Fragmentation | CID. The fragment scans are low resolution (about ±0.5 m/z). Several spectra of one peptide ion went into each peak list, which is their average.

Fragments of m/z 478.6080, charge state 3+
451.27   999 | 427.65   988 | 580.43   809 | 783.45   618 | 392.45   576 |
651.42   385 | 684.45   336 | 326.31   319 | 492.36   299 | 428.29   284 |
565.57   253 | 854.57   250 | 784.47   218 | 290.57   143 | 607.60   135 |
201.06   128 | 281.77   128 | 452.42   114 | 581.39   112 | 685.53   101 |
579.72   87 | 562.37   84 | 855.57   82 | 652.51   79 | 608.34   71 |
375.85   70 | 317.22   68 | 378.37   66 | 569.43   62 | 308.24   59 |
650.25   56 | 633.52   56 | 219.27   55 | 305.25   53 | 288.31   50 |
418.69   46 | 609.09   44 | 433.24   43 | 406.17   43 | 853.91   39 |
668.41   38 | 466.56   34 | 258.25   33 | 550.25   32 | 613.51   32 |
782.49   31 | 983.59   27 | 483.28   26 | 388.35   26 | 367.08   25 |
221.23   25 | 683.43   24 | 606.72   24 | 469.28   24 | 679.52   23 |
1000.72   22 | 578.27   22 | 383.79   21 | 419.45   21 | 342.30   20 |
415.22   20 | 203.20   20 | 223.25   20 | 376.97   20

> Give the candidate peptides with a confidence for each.
  [+304.2054]-TYDVAEK[+304.2054], 99%

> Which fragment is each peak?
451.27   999 y(1) | 427.65   988 b(5)^2+ | 580.43   809 y(2) | 783.45   618 b(4) | 392.45   576 b(4)^2+ |
651.42   385 y(3) | 684.45   336 b(3) | 326.31   319 y(3)^2+ | 492.36   299 b(6)^2+ | 428.29   284 ? |
565.57   253 ? | 854.57   250 b(5) | 784.47   218 b(4) 13C | 290.57   143 ? | 607.60   135 ? |
201.06   128 ? | 281.77   128 ? | 452.42   114 y(1) 13C | 581.39   112 y(2) 13C | 685.53   101 b(3) 13C |
579.72   87 ? | 562.37   84 y(2)-H2O | 855.57   82 b(5) 13C | 652.51   79 y(3) 13C | 608.34   71 ? |
375.85   70 y(4)^2+ | 317.22   68 ? | 378.37   66 a(1) | 569.43   62 b(2) | 308.24   59 ? |
650.25   56 ? | 633.52   56 y(3)-H2O | 219.27   55 ? | 305.25   53 ? | 288.31   50 ? |
418.69   46 ? | 609.09   44 ? | 433.24   43 ? | 406.17   43 ? | 853.91   39 ? |
668.41   38 ? | 466.56   34 ? | 258.25   33 ? | 550.25   32 ? | 613.51   32 ? |
782.49   31 ? | 983.59   27 b(6) | 483.28   26 ? | 388.35   26 ? | 367.08   25 ? |
221.23   25 ? | 683.43   24 ? | 606.72   24 ? | 469.28   24 ? | 679.52   23 ? |
1000.72   22 ? | 578.27   22 ? | 383.79   21 ? | 419.45   21 ? | 342.30   20 ? |
415.22   20 ? | 203.20   20 ? | 223.25   20 ? | 376.97   20 ?

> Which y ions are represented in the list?
y1, y2, y3 and y4.

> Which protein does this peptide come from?
Fructose-bisphosphate aldolase 1, chloroplastic (FBA1, Q9SJU4), residues 240 to 246 (shared; other genes: 1).

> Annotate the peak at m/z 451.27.
The ion y(1) gives the peak at m/z 451.27; it corresponds to the last residue (K), charge 1+.

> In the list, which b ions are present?
b2, b3, b4, b5 and b6.